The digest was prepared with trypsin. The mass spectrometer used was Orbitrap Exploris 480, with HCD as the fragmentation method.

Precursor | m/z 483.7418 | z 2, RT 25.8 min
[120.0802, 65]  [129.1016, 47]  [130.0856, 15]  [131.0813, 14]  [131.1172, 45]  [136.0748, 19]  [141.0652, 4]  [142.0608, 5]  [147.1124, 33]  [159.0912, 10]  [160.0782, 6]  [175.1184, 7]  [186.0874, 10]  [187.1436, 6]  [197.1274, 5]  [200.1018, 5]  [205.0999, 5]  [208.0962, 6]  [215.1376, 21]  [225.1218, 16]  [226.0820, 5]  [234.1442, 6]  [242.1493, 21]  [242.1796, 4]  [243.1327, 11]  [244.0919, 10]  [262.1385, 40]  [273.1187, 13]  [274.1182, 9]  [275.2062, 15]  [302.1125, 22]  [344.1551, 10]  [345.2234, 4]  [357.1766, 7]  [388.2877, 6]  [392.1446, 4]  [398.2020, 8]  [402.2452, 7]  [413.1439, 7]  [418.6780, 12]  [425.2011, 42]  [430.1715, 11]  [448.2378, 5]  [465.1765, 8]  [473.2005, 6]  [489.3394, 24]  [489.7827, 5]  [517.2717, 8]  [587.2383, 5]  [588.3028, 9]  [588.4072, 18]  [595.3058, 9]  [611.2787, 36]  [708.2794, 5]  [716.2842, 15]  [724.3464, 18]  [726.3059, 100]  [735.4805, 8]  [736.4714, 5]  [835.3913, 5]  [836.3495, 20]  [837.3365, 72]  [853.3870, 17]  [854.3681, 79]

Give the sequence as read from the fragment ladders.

For the precursor at m/z 483.7418 in charge state 2+, the neutral mass is 965.469 Da.

With water plus a proton (19.018) as the starting point, the y ladder from the C-terminus reads:
y1 147.1124: +128.0946 = K
y2 234.1442: +87.0318 = S
y4 448.2378: +214.0936 = a gap consistent with D + V
y5 595.3058: +147.0680 = F
y6 724.3464: +129.0406 = E
y7 853.3870: +129.0406 = E
Spacing between the final y ion and MH+: 113.09 = L/I

Result: LEEF[214.0936 Da]SK, incomplete where a mass is shown. Each L may be isoleucine.

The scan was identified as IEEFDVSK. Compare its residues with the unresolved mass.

- DV: calculated 214.095, observed 214.0936
Its calculated mass is 965.471 Da, and the precursor gives 965.469.

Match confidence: 0.99
Explained peaks:
120.0802: F immonium
129.1016: y1-H2O+
130.0856: y1-NH3+
147.1124: y1+
215.1376: a2+
225.1218: b2-H2O+
234.1442: y2+
243.1327: b2+
392.1446: int. EFD
448.2378: y4+
595.3058: y5+
724.3464: y6+
853.3870: y7+